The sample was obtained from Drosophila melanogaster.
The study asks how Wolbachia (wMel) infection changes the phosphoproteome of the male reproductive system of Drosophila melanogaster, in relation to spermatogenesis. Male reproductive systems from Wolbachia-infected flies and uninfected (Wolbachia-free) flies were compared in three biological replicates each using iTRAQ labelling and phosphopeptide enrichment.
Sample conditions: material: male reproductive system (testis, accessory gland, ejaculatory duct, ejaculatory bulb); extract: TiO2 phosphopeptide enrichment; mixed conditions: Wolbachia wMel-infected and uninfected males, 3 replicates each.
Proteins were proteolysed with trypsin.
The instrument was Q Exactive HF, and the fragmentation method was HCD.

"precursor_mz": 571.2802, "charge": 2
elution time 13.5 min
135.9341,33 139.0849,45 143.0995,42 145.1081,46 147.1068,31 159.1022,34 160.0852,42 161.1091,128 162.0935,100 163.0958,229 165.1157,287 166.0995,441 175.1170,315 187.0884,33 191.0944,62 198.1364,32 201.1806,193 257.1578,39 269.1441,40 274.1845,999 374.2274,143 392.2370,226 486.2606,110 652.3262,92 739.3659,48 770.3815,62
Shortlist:
  [iTRAQ8plex]-SPS[Phospho]PDVR (leaning)
  [iTRAQ8plex]-S[Phospho]PSPDVR (doubtful)
These differ only in where the modification sits.
Protein: Unc-112-related protein (Fit1, Q9VZI3); Neutral mass: 1140.546 Da
Peak assignments (top candidate): {"y1": 175.1170, "y2-NH3": 257.1578, "y2": 274.1845, "b1": 392.2370, "y4": 486.2606}